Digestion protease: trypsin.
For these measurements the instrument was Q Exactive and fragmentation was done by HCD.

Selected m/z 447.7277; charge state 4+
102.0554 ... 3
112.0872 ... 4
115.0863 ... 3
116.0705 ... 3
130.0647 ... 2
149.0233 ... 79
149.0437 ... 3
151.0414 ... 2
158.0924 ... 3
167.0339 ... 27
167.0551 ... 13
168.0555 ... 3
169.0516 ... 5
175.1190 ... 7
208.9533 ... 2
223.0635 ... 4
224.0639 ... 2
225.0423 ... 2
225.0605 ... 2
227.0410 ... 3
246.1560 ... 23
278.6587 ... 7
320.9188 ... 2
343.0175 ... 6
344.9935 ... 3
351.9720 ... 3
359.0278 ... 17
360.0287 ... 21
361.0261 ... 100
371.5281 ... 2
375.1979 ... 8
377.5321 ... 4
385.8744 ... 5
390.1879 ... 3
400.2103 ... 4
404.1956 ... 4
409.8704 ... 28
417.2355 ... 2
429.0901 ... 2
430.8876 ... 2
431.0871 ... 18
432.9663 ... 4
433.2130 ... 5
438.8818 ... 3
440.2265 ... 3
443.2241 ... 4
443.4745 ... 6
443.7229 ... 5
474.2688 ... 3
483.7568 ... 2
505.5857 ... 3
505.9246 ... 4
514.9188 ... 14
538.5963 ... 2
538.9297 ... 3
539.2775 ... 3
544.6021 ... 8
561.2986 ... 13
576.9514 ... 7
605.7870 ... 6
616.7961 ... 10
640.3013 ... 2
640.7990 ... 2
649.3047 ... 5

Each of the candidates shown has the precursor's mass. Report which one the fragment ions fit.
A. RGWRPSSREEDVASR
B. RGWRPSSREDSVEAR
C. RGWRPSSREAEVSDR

B, i.e. RGWRPSSREDSVEAR. Matched b and y ions stand at 7 for A, 14 for B and 7 for C.

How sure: very strong
Matched peaks: 409.8704 [b10³⁺] | 246.1560 [y2] | 514.9188 [b13³⁺] | 561.2986 [y5] | 616.7961 [y11²⁺] | 375.1979 [y3] | 544.6021 [y14³⁺] | 278.6587 [b4²⁺] | 175.1190 [y1] | 443.4745 [precursor-NH3⁴⁺] | 605.7870 [b10-NH3²⁺] | 649.3047 [b11-NH3²⁺] | 443.7229 [precursor-NH3⁴⁺ M+1] | 112.0872 [R-NH3 immonium] | 443.2241 [precursor-H2O⁴⁺] | 400.2103 [b3] | 158.0924 [y1-NH3] | 102.0554 [E immonium] | 438.8818 [b11³⁺] | 538.9297 [b14³⁺ M+1] | 474.2688 [y4] | 538.5963 [b14³⁺] | 371.5281 [b9³⁺] | 483.7568 [b8-NH3²⁺]